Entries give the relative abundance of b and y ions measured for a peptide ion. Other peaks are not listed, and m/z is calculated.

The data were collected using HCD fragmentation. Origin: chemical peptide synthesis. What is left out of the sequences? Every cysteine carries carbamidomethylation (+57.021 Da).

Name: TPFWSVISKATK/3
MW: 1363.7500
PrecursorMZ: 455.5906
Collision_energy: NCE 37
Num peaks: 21
147.113 254 y1
199.108 231 b2
248.160 321 y2
267.666 70 y5^2
319.198 530 y3
324.208 57 y6^2
346.176 166 b3
373.742 19 y7^2
417.258 15 y8^2
447.293 243 y4
510.298 50 y9^2
532.255 62 b4
534.325 999 y5
583.832 23 y10^2
619.287 106 b5
647.409 536 y6
718.356 26 b6
746.477 165 y7
833.509 465 y8
1019.588 76 y9
1166.657 17 y10

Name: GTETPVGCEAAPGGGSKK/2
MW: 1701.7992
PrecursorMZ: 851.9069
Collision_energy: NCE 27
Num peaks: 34
147.113 21 y1
159.076 45 b2
275.208 12 y2
288.119 52 b3
362.240 12 y3
389.167 143 b4
419.261 18 y4
476.283 16 y5
486.219 22 b5
533.304 22 y6
559.767 37 y12^2
585.288 55 b6
609.301 17 y13^2
630.357 518 y7
642.309 24 b7
657.827 999 y14^2
701.394 112 y8
708.351 440 y15^2
772.431 97 y9
772.872 86 y16^2
802.340 17 b8
823.396 17 y17^2
901.474 71 y10
931.383 27 b9
1002.420 32 b10
1061.504 91 y11
1073.457 108 b11
1118.526 339 y12
1217.594 68 y13
1227.531 9 b13
1314.647 532 y14
1415.695 37 y15
1428.606 7 b16
1544.737 9 y16

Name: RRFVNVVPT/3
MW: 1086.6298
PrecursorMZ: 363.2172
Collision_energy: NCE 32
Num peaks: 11
120.066 30 y1
157.108 13 b2^2
217.118 472 y2
230.643 16 b3^2
280.177 38 b4^2
337.198 999 b5^2
386.732 506 b6^2
436.267 127 b7^2
559.346 15 b4
673.389 181 b5
772.458 130 b6

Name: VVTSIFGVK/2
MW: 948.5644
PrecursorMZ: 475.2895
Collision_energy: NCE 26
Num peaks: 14
147.113 18 y1
199.144 229 b2
246.181 5 y2
282.181 3 y5^2
300.192 16 b3
303.203 25 y3
376.221 20 y7^2
425.755 10 y8^2
450.271 39 y4
563.355 33 y5
650.387 96 y6
704.398 4 b7
751.435 999 y7
850.503 103 y8

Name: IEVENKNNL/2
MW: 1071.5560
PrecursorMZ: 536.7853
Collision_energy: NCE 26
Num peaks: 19
132.102 32 y1
243.134 999 b2
246.145 35 y2
342.202 113 b3
360.188 14 y3
366.188 4 y6^2
414.217 8 b7^2
415.722 87 y7^2
471.238 181 b8^2
471.245 181 b4
480.243 30 y8^2
488.283 51 y4
585.288 66 b5
602.326 189 y5
731.368 291 y6
827.426 46 b7
830.437 781 y7
941.469 83 b8
959.479 174 y8

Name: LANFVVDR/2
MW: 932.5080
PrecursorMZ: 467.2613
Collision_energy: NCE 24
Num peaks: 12
175.119 116 y1
185.128 512 b2
290.146 57 y2
299.171 305 b3
375.201 108 y6^2
389.214 454 y3
446.240 223 b4
488.283 629 y4
545.308 43 b5
635.351 442 y5
749.394 999 y6
820.431 348 y7

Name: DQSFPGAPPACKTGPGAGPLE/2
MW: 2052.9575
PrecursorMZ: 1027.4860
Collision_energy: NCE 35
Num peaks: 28
148.060 24 y1
244.093 626 b2
261.145 57 y2
331.125 354 b3
358.197 181 y3
415.219 197 y4
478.193 26 b4
543.277 19 y6
627.811 83 y13^2
640.330 228 y7
676.337 999 y14^2
697.352 178 y8
703.305 124 b7
711.856 18 y15^2
788.893 232 y17^2
798.399 54 y9
800.357 14 b8
862.427 24 y18^2
897.410 34 b9
897.417 34 b19^2
926.494 95 y10
1086.525 74 y11
1157.562 60 y12
1254.615 164 y13
1351.667 726 y14
1422.705 22 y15
1479.726 17 y16
1576.779 70 y17

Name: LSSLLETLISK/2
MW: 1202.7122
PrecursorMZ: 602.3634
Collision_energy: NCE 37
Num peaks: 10
147.113 636 y1
201.123 999 b2
234.145 678 y2
288.155 255 b3
347.229 369 y3
561.361 359 y5
690.403 524 y6
803.487 494 y7
1003.603 267 y9
1090.635 345 y10

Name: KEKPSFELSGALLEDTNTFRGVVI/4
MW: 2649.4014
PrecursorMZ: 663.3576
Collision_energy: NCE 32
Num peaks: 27
132.102 694 y1
231.170 506 y2
242.150 94 b4^2
258.145 95 b2
386.240 72 b3
480.263 116 b8^2
523.779 53 b9^2
543.361 66 y5
552.290 89 b10^2
587.809 556 b11^2
625.822 42 y11^2
644.351 999 b12^2
690.430 161 y6
700.893 395 b13^2
765.414 189 b14^2
774.397 95 b21^3
791.477 163 y7
798.429 50 y22^3
822.928 143 b15^2
846.436 72 b7
873.451 74 b16^2
905.520 158 y8
959.520 95 b8
1161.092 111 b21^2
1174.610 130 b11
1210.626 61 b22^2
1287.694 76 b12